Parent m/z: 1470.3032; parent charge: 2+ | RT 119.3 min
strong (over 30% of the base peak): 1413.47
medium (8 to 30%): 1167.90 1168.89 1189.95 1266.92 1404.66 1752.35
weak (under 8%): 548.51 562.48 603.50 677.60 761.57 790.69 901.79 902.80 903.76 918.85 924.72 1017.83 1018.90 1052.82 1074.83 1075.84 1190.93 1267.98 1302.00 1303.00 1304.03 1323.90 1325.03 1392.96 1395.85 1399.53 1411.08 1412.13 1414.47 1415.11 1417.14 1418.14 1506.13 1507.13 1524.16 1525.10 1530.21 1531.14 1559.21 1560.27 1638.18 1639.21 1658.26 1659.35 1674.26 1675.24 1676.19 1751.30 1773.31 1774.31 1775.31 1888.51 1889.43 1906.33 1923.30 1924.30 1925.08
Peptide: [TMTpro]-GLQGTYQDVGSLNIGDVQLEK[TMTpro]P [99%]
Matched intensity: 49%
Cleavages seen: 16 of 21
Source protein: B-cell antigen receptor complex-associated protein alpha chain (CD79A, P11912)
Residues: 205-226
Species: Homo sapiens
Neutral mass: 2938.592 Da
Fragment matches: 548.51 is y2; 603.50 is b3; 677.60 is y3; 761.57 is b5; 790.69 is y4; 901.79 is y5-NH3; 918.85 is y5; 924.72 is b6; 1017.83 is y6; 1018.90 is y6 13C; 1052.82 is b7; 1167.90 is b8; 1168.89 is b8 13C; 1189.95 is y8; 1190.93 is y8 13C; 1266.92 is b9; 1267.98 is b9 13C; 1303.00 is y9; 1304.03 is y9 13C; 1323.90 is b10; 1325.03 is b10 13C; 1392.96 is b11-H2O; 1411.08 is b11; 1412.13 is b11 13C; 1417.14 is y10; 1418.14 is y10 13C; 1506.13 is b12-H2O; 1524.16 is b12; 1525.10 is b12 13C; 1638.18 is b13; 1639.21 is b13 13C; 1674.26 is y13; 1675.24 is y13 13C; 1751.30 is b14; 1752.35 is b14 13C; 1773.31 is y14; 1923.30 is b16; 1924.30 is b16 13C

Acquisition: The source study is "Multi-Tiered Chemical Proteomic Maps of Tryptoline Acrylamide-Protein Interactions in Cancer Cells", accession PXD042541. Biological source: Homo sapiens. The study maps protein targets of stereochemically defined, alkyne-tagged tryptoline acrylamide electrophiles (stereoprobes) in human cancer cells. It combines protein-directed and cysteine-directed activity-based protein profiling of compound-treated cells. Each run appears to combine several compound treatments in one multiplexed sample. Sample details: strain: Ramos; material: cells. Digest: trypsin. Fragmentation mode: CID. Expect fragment mass errors of up to 0.5 m/z.